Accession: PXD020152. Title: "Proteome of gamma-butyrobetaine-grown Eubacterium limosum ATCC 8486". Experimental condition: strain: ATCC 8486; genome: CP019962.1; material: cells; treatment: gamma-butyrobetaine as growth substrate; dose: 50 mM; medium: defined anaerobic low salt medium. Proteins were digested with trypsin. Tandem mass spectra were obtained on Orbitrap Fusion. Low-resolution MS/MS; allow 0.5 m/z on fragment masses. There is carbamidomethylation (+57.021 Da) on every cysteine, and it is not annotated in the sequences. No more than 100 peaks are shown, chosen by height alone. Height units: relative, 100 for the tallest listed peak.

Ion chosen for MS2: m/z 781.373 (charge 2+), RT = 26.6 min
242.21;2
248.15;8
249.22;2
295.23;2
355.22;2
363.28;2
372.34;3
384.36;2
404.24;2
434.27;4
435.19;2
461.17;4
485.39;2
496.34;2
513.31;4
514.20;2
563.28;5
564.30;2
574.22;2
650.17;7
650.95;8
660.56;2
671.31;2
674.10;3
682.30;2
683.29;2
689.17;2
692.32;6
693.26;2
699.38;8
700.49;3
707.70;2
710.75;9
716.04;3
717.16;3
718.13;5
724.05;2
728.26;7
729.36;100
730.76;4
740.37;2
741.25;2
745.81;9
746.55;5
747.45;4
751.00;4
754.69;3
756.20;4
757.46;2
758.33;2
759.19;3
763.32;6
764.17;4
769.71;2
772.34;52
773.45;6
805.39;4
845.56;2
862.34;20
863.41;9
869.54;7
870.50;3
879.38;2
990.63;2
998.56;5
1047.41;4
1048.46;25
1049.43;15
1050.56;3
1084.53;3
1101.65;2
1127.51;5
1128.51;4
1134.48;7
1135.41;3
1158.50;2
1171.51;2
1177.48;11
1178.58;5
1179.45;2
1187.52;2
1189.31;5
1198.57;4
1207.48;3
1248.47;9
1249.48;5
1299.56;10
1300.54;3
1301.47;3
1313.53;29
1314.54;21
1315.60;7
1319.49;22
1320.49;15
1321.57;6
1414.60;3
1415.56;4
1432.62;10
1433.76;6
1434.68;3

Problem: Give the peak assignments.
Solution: 404.24 -> y3, 461.17 -> y4, 574.22 -> y5, 1047.41 -> y9, 1207.48 -> y10, 1158.50 -> b10, 728.26 -> b6-NH3, 1084.53 -> b9-NH3, 1301.47 -> b11-NH3, 772.34 -> p-H2O(2+)

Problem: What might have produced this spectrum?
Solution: QLLCTEENIGCPK - secure

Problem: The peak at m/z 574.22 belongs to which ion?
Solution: The signal at m/z 574.22 is annotated y5: the last 5 residues (IGCPK), charge 1+.

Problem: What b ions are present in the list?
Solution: b10.

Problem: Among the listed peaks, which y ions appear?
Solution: y3, y4, y5, y9 and y10.

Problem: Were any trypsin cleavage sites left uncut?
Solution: None present.